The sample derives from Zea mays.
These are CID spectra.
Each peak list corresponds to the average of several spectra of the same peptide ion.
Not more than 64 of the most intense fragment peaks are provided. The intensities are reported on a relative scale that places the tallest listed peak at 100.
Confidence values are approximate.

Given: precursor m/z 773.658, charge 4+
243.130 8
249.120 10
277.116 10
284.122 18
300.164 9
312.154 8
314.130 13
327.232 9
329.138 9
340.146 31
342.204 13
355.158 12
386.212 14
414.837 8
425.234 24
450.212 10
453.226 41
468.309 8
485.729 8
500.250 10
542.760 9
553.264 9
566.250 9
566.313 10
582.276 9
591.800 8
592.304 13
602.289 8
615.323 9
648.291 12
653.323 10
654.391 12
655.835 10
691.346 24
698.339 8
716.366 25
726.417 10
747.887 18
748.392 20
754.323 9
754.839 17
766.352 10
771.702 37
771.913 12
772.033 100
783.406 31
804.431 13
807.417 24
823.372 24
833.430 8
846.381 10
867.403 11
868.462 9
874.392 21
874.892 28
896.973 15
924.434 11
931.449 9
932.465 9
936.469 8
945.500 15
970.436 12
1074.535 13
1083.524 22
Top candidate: IGAILWAGYPGEAGGIAIAQVLFGEHNPGGR [firm, 99%]
Elemental formula: C142H215N39O39; Calculated monoisotopic mass: 3090.6039 Da; Intensity explained: 33%; Stretches of unproven order: I1-L5, A7-Y9, P10-A13, G15-I16, E25-H26, P28-R31
Labelled peaks:
284.122,internal PGE
355.158,internal PGEA
386.212,y4
468.309,b5
485.729,y9++
500.250,y5
591.800,y11++
654.391,b6
655.835,y12++
691.346,y13++
716.366,y22+++
747.887,y14++
748.392,y14++ isotope
766.352,y7
783.406,y15++
823.372,y8
868.462,y17++
896.973,y18++
945.500,b9
970.436,y9
1083.524,y10